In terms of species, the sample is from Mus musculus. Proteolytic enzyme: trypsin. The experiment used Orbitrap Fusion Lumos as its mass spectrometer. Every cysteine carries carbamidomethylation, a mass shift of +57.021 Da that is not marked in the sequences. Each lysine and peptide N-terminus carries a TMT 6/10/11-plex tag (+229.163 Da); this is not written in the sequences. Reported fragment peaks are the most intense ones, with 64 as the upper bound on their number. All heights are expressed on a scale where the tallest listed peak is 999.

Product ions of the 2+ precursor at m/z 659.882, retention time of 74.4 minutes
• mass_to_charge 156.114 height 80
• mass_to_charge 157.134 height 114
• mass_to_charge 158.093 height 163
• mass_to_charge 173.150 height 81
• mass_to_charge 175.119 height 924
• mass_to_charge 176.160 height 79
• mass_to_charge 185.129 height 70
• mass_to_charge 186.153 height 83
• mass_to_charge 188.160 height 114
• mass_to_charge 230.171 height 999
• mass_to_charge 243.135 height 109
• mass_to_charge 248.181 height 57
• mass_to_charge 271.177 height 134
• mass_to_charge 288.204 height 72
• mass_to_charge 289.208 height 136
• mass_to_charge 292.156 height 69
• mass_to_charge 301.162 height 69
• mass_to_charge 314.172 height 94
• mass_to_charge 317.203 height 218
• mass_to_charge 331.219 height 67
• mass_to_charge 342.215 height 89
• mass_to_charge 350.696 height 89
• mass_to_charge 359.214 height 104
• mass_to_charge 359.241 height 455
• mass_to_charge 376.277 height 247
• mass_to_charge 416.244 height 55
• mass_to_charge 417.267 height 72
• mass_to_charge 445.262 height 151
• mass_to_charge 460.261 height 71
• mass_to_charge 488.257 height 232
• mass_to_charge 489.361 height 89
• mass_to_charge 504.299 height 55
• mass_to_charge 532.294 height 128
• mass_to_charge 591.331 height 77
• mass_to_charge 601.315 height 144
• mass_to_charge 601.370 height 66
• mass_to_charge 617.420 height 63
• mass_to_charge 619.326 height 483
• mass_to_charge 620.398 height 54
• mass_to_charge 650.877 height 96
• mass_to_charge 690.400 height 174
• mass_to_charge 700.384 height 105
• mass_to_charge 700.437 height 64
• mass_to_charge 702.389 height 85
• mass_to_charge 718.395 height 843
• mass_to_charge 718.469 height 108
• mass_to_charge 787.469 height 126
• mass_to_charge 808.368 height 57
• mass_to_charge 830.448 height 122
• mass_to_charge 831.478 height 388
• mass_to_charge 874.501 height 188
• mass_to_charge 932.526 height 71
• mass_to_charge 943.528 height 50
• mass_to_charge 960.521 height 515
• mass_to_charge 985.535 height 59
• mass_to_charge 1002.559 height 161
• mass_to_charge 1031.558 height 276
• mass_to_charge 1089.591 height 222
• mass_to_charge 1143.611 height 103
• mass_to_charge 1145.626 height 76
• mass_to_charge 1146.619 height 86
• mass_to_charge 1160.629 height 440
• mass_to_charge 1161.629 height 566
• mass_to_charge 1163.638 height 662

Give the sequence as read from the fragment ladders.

The precursor has m/z 659.882 and charge 2+, which gives a neutral mass of 1317.749 Da.

y ions in order from the C-terminus, measured from water plus a proton (19.018):
y1 175.119: +156.101 = R
y2 288.204: +113.085 = L/I
y3 359.241: +71.037 = A
y5 601.370: +242.129 = tentatively E + L/I, order unknown
y6 700.437: +99.067 = V
y7 787.469: +87.032 = S
y8 874.501: +87.032 = S
y9 1002.559: +128.058 = Q
From the final y ion to the full peptide (MH+): 316.20 = S with the terminal +229.16

b ions, from the N-terminus, starting at a proton (1.007):
b1 317.203: +316.196 = S with the terminal +229.16
b2 445.262: +128.059 = Q
b3 532.294: +87.032 = S
b4 619.326: +87.032 = S
b5 718.395: +99.069 = V
b6 831.478: +113.083 = L/I
b7 960.521: +129.043 = E
b8 1031.558: +71.037 = A
What remains between the final b ion and the whole peptide (MH+, less water)? 269.19 = tentatively L/I + R, order unknown

With a calculated mass of 1317.746 Da, SQSSVLEAIR is the matched peptide. The steps do not tell L from I, so the letters chosen there are not shown by the ladders.

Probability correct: 0.99
Fragment ions: 157.134: internal-AI-CO, 158.093: y1-NH3, 175.119: y1, 185.129: internal-AI, 230.171: whole tag, 243.135: internal-LE, 271.177: y2-NH3, 288.204: y2, 289.208: a1, 314.172: internal-LEA, 317.203: b1, 342.215: y3-NH3, 359.241: y3, 417.267: a2, 445.262: b2, 504.299: a3, 532.294: b3, 591.331: a4, 601.315: b4-H2O, 601.370: y5, 619.326: b4, 650.877: precursor-H2O^2+, 690.400: a5, 700.384: b5-H2O, 700.437: y6, 718.395: b5, 787.469: y7, 831.478: b6, 874.501: y8, 932.526: a7, 960.521: b7, 985.535: y9-NH3, 1002.559: y9, 1031.558: b8